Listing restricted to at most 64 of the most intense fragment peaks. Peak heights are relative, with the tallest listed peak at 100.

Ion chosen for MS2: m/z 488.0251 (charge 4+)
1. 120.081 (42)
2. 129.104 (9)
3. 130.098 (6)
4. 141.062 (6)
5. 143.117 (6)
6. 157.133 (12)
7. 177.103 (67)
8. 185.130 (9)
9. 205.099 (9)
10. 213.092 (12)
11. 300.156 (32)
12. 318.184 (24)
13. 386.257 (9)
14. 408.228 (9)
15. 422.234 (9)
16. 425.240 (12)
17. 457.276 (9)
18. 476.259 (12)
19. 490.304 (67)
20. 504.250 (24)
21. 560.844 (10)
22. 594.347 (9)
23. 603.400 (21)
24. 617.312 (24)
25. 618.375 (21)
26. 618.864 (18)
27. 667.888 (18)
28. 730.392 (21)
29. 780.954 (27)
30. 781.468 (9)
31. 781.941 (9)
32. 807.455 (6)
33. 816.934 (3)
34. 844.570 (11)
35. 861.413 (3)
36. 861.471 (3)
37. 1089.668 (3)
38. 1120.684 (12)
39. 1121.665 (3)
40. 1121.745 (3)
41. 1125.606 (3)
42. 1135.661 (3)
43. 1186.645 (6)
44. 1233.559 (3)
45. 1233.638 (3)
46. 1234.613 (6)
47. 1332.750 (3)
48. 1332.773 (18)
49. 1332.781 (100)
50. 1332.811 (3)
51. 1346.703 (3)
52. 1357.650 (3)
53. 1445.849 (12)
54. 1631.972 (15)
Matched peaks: F immonium at 120.081, y1-18 at 129.104, LA-28 internal at 157.133, a2 at 177.103, LA internal at 185.130, b2 at 205.099, LAD internal at 300.156, b3 at 318.184, y4 at 490.304, b5 at 504.250, y9^2 at 560.844, y5 at 603.400, b11^2 at 617.312, b13^2 at 730.392, y13^2 at 780.954, y14-18^2 at 807.455, y7 at 844.570, y9 at 1120.684, b11 at 1233.638, y11 at 1332.750, b12 at 1346.703, y12 at 1445.849
Leading candidate: GFLADLPDFEKLLPFVK, probability 99%
Modifications: none | Formula: C96H145N19O24 | Matched intensity: 56% | Bond coverage: 10 of 16 | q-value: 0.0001

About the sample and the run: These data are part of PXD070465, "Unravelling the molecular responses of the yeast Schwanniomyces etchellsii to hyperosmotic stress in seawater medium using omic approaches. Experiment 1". Sample conditions: organism: Schwanniomyces etchellsii; strain: CECT 11406; material: yeast cells. The enzyme used for digestion was trypsin. Which instrument? TripleTOF 6600+.